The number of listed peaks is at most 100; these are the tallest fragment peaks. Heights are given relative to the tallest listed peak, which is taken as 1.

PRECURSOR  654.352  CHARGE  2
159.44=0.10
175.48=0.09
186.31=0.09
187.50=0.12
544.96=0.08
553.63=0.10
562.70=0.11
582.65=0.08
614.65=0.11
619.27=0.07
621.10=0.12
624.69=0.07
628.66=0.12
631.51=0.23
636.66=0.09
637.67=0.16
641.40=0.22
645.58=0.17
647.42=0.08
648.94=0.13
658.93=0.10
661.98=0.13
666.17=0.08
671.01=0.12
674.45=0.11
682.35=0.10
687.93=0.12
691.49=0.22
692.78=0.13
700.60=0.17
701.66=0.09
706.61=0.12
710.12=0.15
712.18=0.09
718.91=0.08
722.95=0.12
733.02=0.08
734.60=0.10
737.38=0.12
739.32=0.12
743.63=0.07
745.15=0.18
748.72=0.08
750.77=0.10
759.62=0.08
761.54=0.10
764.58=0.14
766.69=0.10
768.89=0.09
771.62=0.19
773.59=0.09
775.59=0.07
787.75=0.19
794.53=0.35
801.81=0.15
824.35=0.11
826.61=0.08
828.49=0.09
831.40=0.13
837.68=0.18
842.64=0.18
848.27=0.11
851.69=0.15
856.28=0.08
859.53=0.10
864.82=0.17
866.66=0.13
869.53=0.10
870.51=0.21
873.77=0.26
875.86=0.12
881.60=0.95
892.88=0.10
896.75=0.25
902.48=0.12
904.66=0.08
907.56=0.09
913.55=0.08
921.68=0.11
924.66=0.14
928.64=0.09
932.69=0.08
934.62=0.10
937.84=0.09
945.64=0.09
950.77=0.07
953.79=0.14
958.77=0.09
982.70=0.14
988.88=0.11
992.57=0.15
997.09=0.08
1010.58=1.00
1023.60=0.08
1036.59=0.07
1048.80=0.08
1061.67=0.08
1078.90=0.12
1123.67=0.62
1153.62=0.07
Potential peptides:
#1 ALLESYQNLTR | very high, 99%
Modified residues: none; Molecular formula: C57H94N16O19; Calculated monoisotopic mass: 1306.6881 Da; Explained intensity: 25%; From protein: Abl interactor 1 isoform X9 (ABI1, A0ABM5GNA0); Position in protein: 18-28; Protein's organism: Pogona vitticeps; Order taken from the database: A1-L2, Q7-R11
Ion assignments:
631.51  y5
645.58  prec-H2O++
794.53  y6
881.60  y7
902.48  b8-NH3
992.57  y8-H2O
1010.58  y8
1123.67  y9

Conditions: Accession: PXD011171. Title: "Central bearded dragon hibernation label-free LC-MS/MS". Taxonomy: Pogona vitticeps. Digestion enzyme: trypsin. The measurements were made on Orbitrap Fusion Lumos. Fragment m/z values are accurate only to about 0.5.